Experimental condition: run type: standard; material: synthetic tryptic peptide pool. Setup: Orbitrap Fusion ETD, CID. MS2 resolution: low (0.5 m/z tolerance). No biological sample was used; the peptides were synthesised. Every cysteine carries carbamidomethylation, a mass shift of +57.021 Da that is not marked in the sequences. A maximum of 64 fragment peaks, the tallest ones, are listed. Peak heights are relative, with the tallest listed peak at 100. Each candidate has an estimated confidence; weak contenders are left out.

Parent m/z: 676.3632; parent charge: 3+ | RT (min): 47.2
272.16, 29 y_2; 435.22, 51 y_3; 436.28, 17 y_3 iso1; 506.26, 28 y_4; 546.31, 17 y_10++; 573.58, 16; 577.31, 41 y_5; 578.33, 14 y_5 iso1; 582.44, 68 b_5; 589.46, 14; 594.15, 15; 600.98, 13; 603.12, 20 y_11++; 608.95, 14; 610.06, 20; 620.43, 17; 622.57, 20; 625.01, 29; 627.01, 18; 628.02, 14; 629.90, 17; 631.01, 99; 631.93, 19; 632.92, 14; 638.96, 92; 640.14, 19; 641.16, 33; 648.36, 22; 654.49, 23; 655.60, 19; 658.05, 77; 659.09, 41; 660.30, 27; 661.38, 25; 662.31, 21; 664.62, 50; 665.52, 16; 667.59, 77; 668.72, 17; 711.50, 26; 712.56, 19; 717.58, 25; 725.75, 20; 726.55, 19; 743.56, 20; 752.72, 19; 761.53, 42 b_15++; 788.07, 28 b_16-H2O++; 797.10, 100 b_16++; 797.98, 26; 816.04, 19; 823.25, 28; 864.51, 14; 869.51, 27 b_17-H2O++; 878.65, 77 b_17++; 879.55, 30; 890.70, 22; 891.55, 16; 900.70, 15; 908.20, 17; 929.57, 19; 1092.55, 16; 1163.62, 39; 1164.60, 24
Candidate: SPFHLLAGLQDGTLAAYPR
How sure: probable
Mods: none; Formula: C93H143N25O26; Monoisotopic mass: 2026.0636 Da; Error: +2.1 ppm; Bond coverage: 7 of 18; Precursor neutral mass: 2026.068 Da; Specificity: one end was not made by the enzyme